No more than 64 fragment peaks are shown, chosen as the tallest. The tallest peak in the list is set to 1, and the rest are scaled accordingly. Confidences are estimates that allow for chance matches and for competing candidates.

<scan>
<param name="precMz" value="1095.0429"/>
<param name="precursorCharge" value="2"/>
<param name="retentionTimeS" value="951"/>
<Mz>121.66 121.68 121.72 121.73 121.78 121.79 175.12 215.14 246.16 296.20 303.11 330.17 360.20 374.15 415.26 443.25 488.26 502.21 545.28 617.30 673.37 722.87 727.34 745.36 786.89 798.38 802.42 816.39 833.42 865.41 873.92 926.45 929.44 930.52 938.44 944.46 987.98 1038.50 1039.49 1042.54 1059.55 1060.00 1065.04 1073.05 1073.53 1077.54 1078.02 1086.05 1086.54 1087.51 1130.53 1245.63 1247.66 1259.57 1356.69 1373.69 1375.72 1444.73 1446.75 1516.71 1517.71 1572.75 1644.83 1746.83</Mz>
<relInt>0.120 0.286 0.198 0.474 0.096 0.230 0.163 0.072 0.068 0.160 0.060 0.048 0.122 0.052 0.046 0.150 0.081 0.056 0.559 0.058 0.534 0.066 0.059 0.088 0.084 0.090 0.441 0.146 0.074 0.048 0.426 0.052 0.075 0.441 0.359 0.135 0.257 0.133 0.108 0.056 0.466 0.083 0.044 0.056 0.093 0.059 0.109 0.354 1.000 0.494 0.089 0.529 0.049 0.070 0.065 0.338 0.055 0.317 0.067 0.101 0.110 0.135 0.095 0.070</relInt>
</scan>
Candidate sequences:
  LTVEC(+71.04)QAQWEKEKGQNAR [90%]
Theoretical neutral mass: 2188.0695 Da
Backbone bonds with an ion: 17 of 17
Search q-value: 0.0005
Protein match: Transcriptional regulator, TraR/DksA family (Amuc_0096, B2ULP7)
Organism: Akkermansia muciniphila
Neutral mass: 2188.071 Da
Order taken from the database: none
Peak identities:
mz,ion
175.12,y1
215.14,b2
246.16,y2
296.20,b3-H2O
303.11,C(+71.04)Q internal
330.17,TVE internal
360.20,y3
374.15,C(+71.04)QA internal
415.26,a4
443.25,b4
488.26,y4
502.21,C(+71.04)QAQ internal
545.28,y5
617.30,b5
673.37,y6
722.87,y12(2+)
727.34,b6-H2O
745.36,b6
786.89,y13(2+)
798.38,b7-H2O
802.42,y7
816.39,b7
865.41,y14-NH3(2+)
873.92,y14(2+)
929.44,y15-H2O(2+)
930.52,y8
938.44,y15(2+)
944.46,b8
987.98,y16(2+)
1038.50,y17(2+)
1042.54,y9-NH3
1059.55,y9
1086.54,precursor-NH3(2+)
1130.53,b9
1245.63,y10
1259.57,b10
1373.69,y11
1444.73,y12
1516.71,b12
1517.71,b12 13C
1746.83,y14

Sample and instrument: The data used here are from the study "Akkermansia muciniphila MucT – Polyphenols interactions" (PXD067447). The sample was obtained from Akkermansia muciniphila ATCC BAA-835. Digestion was done with trypsin. Note that the data were acquired on Orbitrap Exploris 480 with HCD fragmentation.